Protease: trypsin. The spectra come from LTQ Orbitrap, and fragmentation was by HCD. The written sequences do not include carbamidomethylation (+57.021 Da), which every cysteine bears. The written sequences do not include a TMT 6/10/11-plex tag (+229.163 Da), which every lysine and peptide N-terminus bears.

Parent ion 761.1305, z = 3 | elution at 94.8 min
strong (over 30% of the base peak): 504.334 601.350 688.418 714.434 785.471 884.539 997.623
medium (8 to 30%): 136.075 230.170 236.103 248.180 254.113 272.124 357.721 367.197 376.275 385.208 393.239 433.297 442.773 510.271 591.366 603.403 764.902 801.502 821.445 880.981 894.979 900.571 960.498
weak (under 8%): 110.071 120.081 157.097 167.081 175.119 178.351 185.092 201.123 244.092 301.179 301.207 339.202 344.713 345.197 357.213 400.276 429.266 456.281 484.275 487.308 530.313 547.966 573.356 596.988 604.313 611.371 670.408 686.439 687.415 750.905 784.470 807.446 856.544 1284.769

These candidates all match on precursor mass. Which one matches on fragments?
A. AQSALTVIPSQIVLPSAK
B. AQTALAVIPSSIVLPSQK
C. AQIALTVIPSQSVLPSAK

Candidate B. Matched b and y ions: 3 for A, 16 for B and 3 for C.

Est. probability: 99%
Identified fragments:
- internal PS-CO, 157.097
- internal PS-H2O, 167.081
- internal PS, 185.092
- internal SI, 201.123
- whole tag, 230.170
- internal PSS-H2O, 254.113
- internal PSS, 272.124
- b1, 301.207
- y4^2+, 344.713
- internal TALA, 357.213
- y1, 376.275
- internal IPSS, 385.208
- b2, 429.266
- internal PSSIV, 484.275
- y2-NH3, 487.308
- y2, 504.334
- b3, 530.313
- y3-H2O, 573.356
- y3, 591.366
- b4, 601.350
- y4-H2O, 670.408
- a5, 686.439
- y4, 688.418
- b5, 714.434
- b6, 785.471
- y5, 801.502
- a7, 856.544
- b7, 884.539
- y6, 900.571
- b8, 997.623
- y10, 1284.769